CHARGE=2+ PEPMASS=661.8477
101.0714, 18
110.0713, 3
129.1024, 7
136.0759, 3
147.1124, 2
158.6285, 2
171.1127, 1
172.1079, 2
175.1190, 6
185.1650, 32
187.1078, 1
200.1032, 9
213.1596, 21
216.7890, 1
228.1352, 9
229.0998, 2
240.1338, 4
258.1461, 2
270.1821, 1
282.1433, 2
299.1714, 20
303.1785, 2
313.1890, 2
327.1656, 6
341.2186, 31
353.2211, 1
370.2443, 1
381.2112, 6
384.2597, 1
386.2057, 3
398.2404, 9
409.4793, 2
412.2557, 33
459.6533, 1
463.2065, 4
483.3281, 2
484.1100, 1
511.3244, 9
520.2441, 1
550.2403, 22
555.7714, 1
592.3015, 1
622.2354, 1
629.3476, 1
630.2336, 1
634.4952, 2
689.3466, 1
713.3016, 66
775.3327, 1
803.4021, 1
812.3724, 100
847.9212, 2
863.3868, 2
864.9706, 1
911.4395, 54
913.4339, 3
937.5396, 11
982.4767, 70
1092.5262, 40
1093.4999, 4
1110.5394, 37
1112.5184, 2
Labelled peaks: 175.12 = y1 +R; 303.18 = y3 +GA; 463.21 = y4 +C[Carbamidomethyl]; 550.24 = y5 +S; 713.30 = y6 +Y; 812.37 = y7 +V; 911.44 = y8 +V; 982.48 = y9 +A; 1110.54 = y10 +Q; 555.77 = y10(2+); 213.16 = b2 +IV; 341.22 = b3 +Q; 412.26 = b4 +A; 511.32 = b5 +V; 1092.53 = y10-H2O; 1093.50 = y10-NH3; 185.17 = a2; 384.26 = a4; 483.33 = a5; 171.11 = internal AV; 172.11 = internal QA-CO; 200.10 = internal QA; 228.14 = internal VQ; 270.18 = internal AVV; 299.17 = internal VQA; 398.24 = internal VQAV; 101.07 = imm(Q); 136.08 = imm(Y)
Ranking:
- IVQAVVYSC[Carbamidomethyl]GAR (confidence 0.99)
Mods: carbamidomethylation on C9 | Monoisotopic mass: 1321.6813 Da | Share of listed intensity explained: 88% | Backbone bonds with an ion: 9 of 11 | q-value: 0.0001 | Protein match: Long-chain-fatty-acid--CoA ligase 5 (ACSL5, Q9ULC5) | Location: 314-325

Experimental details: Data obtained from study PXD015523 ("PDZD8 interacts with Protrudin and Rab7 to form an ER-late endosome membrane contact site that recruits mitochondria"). The sample is from Homo sapiens. The sample: strain: HCT116; material: cells; treatment: DSP crosslinking; extract: immunoprecipitation, on-bead tryptic digest. The sample was digested using trypsin. Instrument: Q Exactive Plus. Fragment m/z values are singly charged equivalents where a charge could be assigned, and as recorded otherwise.